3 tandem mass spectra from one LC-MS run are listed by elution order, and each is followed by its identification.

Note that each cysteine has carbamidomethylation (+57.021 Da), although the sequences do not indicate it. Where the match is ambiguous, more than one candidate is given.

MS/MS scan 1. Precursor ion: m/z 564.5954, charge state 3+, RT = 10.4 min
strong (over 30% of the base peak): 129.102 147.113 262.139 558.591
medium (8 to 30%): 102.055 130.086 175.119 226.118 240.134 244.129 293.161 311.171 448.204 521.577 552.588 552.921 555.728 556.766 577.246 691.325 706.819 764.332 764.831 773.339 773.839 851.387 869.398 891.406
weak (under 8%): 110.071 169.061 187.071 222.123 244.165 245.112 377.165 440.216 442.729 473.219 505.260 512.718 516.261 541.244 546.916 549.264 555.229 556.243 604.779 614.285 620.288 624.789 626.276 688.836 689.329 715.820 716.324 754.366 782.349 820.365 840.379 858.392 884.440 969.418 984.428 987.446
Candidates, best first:
#1 EGEKREEEKEGEDK: almost certain, 99%
Chemical formula: C67H110N20O31
Explained intensity: 60%
Fragment annotation: 102.055: a1; 129.102: y1-H2O; 130.086: y1-NH3; 147.113: y1; 169.061: b2-H2O; 187.071: b2; 244.129: y2-H2O; 245.112: y2-NH3; 262.139: y2; 448.204: y4; 521.577: y13^3+; 549.264: b9-H2O^2+; 558.591: precursor-H2O^3+; 577.246: y5; 614.285: b10-NH3^2+; 624.789: y10^2+; 688.836: y11^2+; 706.819: b12-H2O^2+; 715.820: b12^2+; 716.324: b12^2+ 13C; 764.332: b13-H2O^2+; 764.831: b13-NH3^2+; 773.339: b13^2+; 773.839: b13^2+ 13C; 840.379: b7-H2O; 858.392: b7; 969.418: b8-H2O; 987.446: b8

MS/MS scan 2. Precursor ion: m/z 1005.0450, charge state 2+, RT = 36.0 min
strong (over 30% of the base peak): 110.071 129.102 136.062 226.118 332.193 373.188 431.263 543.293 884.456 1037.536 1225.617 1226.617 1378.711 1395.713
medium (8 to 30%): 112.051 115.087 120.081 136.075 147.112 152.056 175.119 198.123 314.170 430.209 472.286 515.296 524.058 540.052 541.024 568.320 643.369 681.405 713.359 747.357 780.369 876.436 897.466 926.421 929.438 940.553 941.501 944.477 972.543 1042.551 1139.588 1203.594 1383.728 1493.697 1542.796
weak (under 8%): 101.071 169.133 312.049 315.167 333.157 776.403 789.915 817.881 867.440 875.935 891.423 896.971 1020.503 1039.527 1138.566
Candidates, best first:
#1 KLPQFGISTPGSDLHVNAK: almost certain, 99%
Chemical formula: C90H145N25O27
Explained intensity: 51%
Fragment annotation: 101.071: immonium Q; 110.071: immonium H; 120.081: immonium F; 129.102: y1-H2O; 147.112: y1; 315.167: y3-NH3; 332.193: y3; 333.157: internal QFG; 373.188: internal PQF; 430.209: internal PQFG; 431.263: y4; 543.293: internal PQFGI; 568.320: y5; 681.405: y6; 789.915: b15^2+; 875.935: y17-NH3^2+; 884.456: y17^2+; 972.543: b9; 1020.503: y10-NH3; 1037.536: y10; 1225.617: y12; 1226.617: y12 13C; 1378.711: y14-NH3; 1395.713: y14; 1542.796: y15

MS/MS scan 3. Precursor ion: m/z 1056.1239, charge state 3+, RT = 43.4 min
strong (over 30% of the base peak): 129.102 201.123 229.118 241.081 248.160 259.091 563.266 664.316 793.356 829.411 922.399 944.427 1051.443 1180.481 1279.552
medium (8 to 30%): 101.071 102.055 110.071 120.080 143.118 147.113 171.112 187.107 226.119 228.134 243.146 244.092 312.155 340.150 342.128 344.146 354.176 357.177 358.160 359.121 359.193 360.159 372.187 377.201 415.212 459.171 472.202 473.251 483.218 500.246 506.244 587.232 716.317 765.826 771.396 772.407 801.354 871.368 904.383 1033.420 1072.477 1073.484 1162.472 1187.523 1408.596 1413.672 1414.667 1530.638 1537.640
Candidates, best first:
#1 NKEQSELDQDLDDVEEVEEEETGEETK: almost certain, 99%
Chemical formula: C127H200N32O62
Explained intensity: 84%
Fragment annotation: 101.071: immonium Q; 102.055: immonium E; 129.102: y1-H2O; 147.113: y1; 201.123: internal LD-CO; 226.119: b2-NH3; 229.118: internal LD; 241.081: internal EE-H2O; 243.146: b2; 244.092: internal DQ; 248.160: y2; 259.091: internal EE; 340.150: internal ELD-H2O; 344.146: internal DLD; 354.176: b3-H2O; 357.177: internal LDQ; 358.160: internal ELD; 359.121: internal DQD; 359.193: y3-H2O; 372.187: b3; 377.201: y3; 415.212: b7^2+; 459.171: internal DLDD; 472.202: internal LDQD; 483.218: b4-NH3; 500.246: b4; 506.244: y4; 563.266: y5; 664.316: y6; 716.317: b6; 765.826: b13^2+; 793.356: y7; 829.411: b7; 871.368: b15-NH3^2+; 904.383: y8-H2O; 922.399: y8; 944.427: b8; 1033.420: y9-H2O; 1051.443: y9; 1072.477: b9; 1073.484: b9 13C; 1162.472: y10-H2O; 1180.481: y10; 1187.523: b10; 1279.552: y11; 1408.596: y12; 1530.638: b13; 1537.640: y13

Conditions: organism=Homo sapiens. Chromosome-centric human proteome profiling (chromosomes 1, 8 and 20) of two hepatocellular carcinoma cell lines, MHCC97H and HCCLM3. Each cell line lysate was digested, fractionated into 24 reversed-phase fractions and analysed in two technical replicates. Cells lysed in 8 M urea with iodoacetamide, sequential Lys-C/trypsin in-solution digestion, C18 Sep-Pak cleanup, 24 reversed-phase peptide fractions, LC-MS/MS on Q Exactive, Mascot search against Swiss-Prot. Sample details: run type: fraction series; strain: HCCLM3; material: cells; health: hepatocellular carcinoma; method: Q Exactive, data-dependent LC-MS/MS. Spectra were acquired by HCD fragmentation.